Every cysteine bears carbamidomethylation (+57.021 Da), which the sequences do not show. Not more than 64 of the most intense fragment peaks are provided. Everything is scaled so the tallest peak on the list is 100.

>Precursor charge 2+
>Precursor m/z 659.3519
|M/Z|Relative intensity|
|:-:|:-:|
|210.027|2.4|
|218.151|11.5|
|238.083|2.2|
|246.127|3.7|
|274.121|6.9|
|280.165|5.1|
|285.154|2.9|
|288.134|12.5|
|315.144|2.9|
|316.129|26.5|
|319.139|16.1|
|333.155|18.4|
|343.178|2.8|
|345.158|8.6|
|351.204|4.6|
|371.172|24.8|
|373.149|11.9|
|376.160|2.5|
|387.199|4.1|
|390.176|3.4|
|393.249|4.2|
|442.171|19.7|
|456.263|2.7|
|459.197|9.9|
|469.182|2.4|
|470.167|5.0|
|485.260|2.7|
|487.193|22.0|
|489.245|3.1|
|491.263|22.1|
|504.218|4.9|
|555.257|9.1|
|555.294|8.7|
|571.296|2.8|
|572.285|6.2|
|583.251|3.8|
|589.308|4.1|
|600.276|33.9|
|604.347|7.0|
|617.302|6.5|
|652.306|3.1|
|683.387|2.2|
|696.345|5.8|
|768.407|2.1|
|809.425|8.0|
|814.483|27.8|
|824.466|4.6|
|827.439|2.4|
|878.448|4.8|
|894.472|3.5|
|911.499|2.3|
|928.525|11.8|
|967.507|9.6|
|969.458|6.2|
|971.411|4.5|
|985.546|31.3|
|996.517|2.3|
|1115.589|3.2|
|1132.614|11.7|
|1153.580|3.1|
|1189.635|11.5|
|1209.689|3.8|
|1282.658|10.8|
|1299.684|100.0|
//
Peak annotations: 218.15 is y2 | 491.26 is y4 | 604.35 is y5 | 351.20 is y6(2+) | 814.48 is y7 | 928.53 is y8 | 985.55 is y9 | 1132.61 is y10 | 1189.64 is y11 | 333.16 is b3 | 390.18 is b4 | 504.22 is b5 | 617.30 is b6 | 827.44 is b8 | 911.50 is y8-17 | 1115.59 is y10-17 | 315.14 is b3-18 | 316.13 is b3-17 | 373.15 is b4-17 | 487.19 is b5-17 | 600.28 is b6-17 | 696.35 is b7-18 | 809.43 is b8-18 | 969.46 is b9-18 | 1153.58 is b11-18 | 589.31 is a6 | 246.13 is int(IC-28) | 274.12 is int(IC) | 285.15 is int(GNL) | 319.14 is int(FGN) | 345.16 is int(CIA) | 371.17 is int(PIC) | 376.16 is int(GFGN) | 555.29 is int(PICIA)
Top candidate: QGFGNLPICIAK (99%)
Monoisotopic mass: 1316.6911 Da

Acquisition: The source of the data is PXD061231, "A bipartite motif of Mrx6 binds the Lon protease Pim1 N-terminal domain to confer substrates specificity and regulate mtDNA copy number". Taxon: Saccharomyces cerevisiae. Experimental condition: material: mitochondria. Protease for the digest: trypsin. These spectra were measured on impact II. The software merged each recognised isotope cluster into one peak at charge 1.